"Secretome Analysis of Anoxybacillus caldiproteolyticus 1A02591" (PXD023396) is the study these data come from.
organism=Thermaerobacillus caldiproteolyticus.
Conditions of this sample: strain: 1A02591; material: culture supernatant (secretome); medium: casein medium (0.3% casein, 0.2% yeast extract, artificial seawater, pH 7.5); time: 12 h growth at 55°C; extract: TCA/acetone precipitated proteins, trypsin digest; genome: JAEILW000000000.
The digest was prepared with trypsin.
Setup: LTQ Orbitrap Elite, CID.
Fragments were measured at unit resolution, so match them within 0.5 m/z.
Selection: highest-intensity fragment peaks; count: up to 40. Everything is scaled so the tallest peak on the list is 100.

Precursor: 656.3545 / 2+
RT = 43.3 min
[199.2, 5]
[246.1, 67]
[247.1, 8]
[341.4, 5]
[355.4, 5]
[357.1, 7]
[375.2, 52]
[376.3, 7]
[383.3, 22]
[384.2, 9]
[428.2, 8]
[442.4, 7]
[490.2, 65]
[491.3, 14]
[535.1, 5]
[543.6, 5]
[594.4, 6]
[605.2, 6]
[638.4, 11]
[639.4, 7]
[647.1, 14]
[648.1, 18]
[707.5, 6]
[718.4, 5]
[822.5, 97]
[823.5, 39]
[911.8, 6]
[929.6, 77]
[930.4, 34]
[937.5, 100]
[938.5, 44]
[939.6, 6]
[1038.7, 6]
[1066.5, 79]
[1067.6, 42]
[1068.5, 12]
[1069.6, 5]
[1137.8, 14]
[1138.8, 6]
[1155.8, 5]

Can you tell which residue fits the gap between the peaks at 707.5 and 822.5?
Spacing 115.0 -> aspartate (D), residue mass 115.0.

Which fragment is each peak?
246.1	y2 +AR
375.2	y3 +E
490.2	y4 +D
605.2	y5 +D
718.4	y6 +L
929.6	y8 +PN
383.3	b3 +IIR
594.4	b5 +PN
707.5	b6 +L
822.5	b7 +D
937.5	b8 +D
1066.5	b9 +E
357.1	y3-H2O
199.2	a2
355.4	a3
647.1	p-H2O^2
648.1	p-NH3^2
376.3	y3 M+1
491.3	y4 M+1
823.5	b7 M+1
930.4	y8 M+1
938.5	b8 M+1
1067.6	b9 M+1

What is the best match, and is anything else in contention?
IIRPNLDDEAR (99%)

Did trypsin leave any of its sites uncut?
No missed cleavages.

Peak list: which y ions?
y2, y3, y4, y5, y6 and y8.

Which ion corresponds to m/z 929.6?
Peak m/z 929.6 -> y8: the last 8 residues (PNLDDEAR), charge 1+.

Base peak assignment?
The identity of the m/z 937.5 peak is b8: the first 8 residues (IIRPNLDD), charge 1+.